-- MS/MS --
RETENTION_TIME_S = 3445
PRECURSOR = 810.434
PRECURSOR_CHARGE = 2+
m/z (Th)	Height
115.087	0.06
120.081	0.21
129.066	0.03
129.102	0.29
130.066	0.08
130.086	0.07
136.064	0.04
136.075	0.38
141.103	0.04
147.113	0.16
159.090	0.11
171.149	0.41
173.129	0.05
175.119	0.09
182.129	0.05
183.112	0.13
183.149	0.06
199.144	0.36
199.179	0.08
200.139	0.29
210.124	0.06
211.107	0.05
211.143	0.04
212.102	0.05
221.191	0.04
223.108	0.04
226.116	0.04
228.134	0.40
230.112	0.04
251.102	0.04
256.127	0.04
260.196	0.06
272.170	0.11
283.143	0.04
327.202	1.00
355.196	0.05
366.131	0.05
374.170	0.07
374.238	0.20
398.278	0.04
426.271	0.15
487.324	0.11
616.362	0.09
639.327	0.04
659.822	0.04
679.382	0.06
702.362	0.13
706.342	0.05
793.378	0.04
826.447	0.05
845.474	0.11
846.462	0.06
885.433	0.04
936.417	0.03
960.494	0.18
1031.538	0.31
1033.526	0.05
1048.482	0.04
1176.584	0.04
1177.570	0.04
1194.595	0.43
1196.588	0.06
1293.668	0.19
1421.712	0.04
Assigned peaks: 147.113 is y1 +K, 260.196 is y2 +L, 374.238 is y3 +N, 487.324 is y4 +I, 616.362 is y5 +E, 845.474 is y7 +TQ, 960.494 is y8 +D, 1031.538 is y9 +A, 1194.595 is y10 +Y, 1293.668 is y11 +V, 1421.712 is y12 +Q, 199.144 is b2 +VV, 327.202 is b3 +Q, 426.271 is b4 +V, 129.102 is y1-H2O, 130.086 is y1-NH3, 1176.584 is y10-H2O, 1177.570 is y10-NH3, 702.362 is y12-H2O++, 171.149 is a2, 398.278 is a4, 200.139 is internal VQ-CO, 212.102 is internal TQ-H2O, 228.134 is internal VQ, 230.112 is internal TQ, 136.075 is immonium Y
Peptide: VVQVYADTQEINLK (confidence 99%)
Molecular formula: C72H118N18O24; Monoisotopic mass: 1618.8566 Da; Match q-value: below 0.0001; Protein: E3 ubiquitin-protein ligase TRIM33 (TRIM33, Q9UPN9); Protein's organism: Homo sapiens

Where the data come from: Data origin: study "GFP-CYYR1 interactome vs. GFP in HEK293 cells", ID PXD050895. In terms of species, the sample is from Homo sapiens. The sample: strain: HEK293; material: cell lysate; extract: GFP-Trap affinity pull-down. The digest was prepared with trypsin. Which instrument and fragmentation? Q Exactive HF-X and HCD.